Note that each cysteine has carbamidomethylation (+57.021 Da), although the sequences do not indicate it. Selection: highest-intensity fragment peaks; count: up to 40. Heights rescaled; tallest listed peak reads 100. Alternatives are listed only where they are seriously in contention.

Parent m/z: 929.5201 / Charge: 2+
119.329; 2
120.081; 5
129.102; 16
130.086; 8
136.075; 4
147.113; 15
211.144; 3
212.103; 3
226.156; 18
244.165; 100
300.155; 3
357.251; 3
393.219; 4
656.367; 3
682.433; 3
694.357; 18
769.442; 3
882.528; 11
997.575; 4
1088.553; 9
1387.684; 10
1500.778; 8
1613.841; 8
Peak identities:
147.113 y1 +K
244.165 y2 +P
357.251 y3 +L
682.433 b6
769.442 b7 +S
129.102 y1-H2O
130.086 y1-NH3
226.156 y2-H2O
211.144 LP internal
300.155 VAE internal
136.075 Y immonium
ID: RLLVAESCGALAPYLPK, fairly high, 90%
Calculated mass: 1857.0182 Da | Error: +4.0 ppm | Share of listed intensity explained: 68% | Backbone bonds with an ion: 5 of 16 | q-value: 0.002 | Protein match: RAB11-binding protein RELCH (RELCH, Q9P260) | Location: 617-633 | Neutral mass: 1857.026 Da

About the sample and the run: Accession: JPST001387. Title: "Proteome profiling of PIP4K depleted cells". Organism(s): Homo sapiens. Experimental condition: strain: U2OS; material: cells. Protease used: trypsin. Acquisition was done on Q Exactive.